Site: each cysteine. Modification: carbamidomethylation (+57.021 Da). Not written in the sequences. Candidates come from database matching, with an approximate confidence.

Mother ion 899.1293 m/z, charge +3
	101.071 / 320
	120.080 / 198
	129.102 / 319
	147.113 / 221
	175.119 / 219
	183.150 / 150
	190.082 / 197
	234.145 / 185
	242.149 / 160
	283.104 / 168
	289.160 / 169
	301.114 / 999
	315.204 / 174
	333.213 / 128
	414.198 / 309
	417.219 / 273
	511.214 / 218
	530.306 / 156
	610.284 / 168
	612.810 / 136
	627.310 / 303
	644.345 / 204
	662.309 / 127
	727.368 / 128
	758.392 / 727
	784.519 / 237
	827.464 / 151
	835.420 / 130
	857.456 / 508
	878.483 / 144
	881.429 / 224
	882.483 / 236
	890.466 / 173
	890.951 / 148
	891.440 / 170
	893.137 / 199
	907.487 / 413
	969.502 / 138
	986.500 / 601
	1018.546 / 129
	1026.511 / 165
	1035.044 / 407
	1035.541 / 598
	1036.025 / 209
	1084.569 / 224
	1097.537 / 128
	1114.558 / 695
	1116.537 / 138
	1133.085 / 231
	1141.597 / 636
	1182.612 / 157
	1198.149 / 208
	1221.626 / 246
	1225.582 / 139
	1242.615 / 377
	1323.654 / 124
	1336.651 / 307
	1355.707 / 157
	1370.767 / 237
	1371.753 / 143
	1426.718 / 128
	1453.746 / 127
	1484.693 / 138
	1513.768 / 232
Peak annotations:
y1 +R: 175.119
y2 +N: 289.160
y3 +Q: 417.219
y4 +L: 530.306
y5 +N: 644.345
y6 +N: 758.392
y7 +V: 857.456
y8 +E: 986.500
y9 +Q: 1114.558
y10 +Q: 1242.615
y11 +L: 1355.707
y12 +A: 1426.718
y13 +S: 1513.768
y18++: 1035.044
y19++ +V: 1084.569
y20++ +N: 1141.597
y21++ +I: 1198.149
b3 +N(+0.98)GQ: 301.114
b4 +I: 414.198
b6 +NV: 627.310
b11: 1182.612
b14 +SAL: 1453.746
b18++: 969.502
b19++ +N: 1026.511
y9-NH3: 1097.537
y10-NH3: 1225.582
y10-H2O++: 612.810
y20-NH3++: 1133.085
b3-H2O: 283.104
b5-NH3: 511.214
b6-NH3: 610.284
b13-NH3: 1323.654
precursor-H2O+++: 893.137
int. QI: 242.149
Q immonium: 101.071
y18++ iso1: 1035.541
Top candidate: N(+0.98)GQINVDAQKISALQQEVNNLQNR
Conf.: 90%
Other possibilities: NGQ(+0.98)INVDAQKISALQQEVNNLQNR, probability 5%
Localization is not certain.
Modifications: deamidation on N1; Share of listed intensity explained: 66%; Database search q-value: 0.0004; Precursor neutral mass: 2694.366 Da

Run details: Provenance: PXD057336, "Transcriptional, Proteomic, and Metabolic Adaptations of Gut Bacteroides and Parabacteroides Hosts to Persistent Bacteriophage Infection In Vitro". The protease here was trypsin. MS/MS on Orbitrap Exploris 480, fragmentation by HCD.